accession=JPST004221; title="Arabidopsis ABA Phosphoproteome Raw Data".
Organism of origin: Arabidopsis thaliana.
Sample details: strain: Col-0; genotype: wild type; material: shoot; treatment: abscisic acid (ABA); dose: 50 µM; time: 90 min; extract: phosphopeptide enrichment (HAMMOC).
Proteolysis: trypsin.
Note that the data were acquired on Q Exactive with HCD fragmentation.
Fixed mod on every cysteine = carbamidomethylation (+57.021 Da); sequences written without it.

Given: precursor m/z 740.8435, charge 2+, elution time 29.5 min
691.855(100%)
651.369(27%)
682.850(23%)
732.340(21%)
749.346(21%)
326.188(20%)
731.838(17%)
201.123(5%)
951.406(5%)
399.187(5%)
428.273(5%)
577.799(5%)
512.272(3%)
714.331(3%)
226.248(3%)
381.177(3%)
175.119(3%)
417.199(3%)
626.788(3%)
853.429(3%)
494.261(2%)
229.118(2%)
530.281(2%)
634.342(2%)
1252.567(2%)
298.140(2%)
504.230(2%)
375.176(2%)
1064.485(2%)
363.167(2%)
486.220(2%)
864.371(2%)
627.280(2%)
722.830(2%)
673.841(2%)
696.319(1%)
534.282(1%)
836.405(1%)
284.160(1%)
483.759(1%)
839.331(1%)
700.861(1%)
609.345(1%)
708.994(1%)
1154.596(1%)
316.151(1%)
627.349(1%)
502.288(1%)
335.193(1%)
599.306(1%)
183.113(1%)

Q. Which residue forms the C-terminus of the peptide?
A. R, that is, arginine.

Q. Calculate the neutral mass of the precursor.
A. Applying (m/z − 1.00728) × 2 yields 1479.672 Da.

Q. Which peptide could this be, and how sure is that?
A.
* EVSTLSDPGS(ph)PRR (firm, 99%)

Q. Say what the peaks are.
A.
| m/z | ion |
|---|---|
| 175.119 | y(1) |
| 428.273 | y(3) |
| 749.346 | y(6) |
| 375.176 | y(6) 2+ |
| 864.371 | y(7) |
| 951.406 | y(8) |
| 1064.485 | y(9) |
| 1252.567 | y(11) |
| 626.788 | y(11) 2+ |
| 229.118 | b(2) |
| 316.151 | b(3) |
| 417.199 | b(4) |
| 530.281 | b(5) |
| 732.340 | b(7) |
| 651.369 | y(6)-H3PO4 |
| 326.188 | y(6)-H3PO4 2+ |
| 853.429 | y(8)-H3PO4 |
| 483.759 | y(9)-H3PO4 2+ |
| 534.282 | y(10)-H3PO4 2+ |
| 1154.596 | y(11)-H3PO4 |
| 577.799 | y(11)-H3PO4 2+ |
| 298.140 | b(3)-H2O |
| 399.187 | b(4)-H2O |
| 512.272 | b(5)-H2O |
| 599.306 | b(6)-H2O |
| 714.331 | b(7)-H2O |
| 201.123 | a(2) |
| 502.288 | a(5) |
| 691.855 | precursor-H3PO4 2+ |
| 731.838 | precursor-H2O 2+ |

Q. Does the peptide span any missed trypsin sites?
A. Missed sites: 1, after R12.

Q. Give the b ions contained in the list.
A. b2, b3, b4, b5 and b7.

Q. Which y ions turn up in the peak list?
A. y1, y3, y6, y7, y8, y9 and y11.

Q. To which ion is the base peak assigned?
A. m/z 691.855: precursor-H3PO4 2+, the whole peptide after loss of phosphoric acid.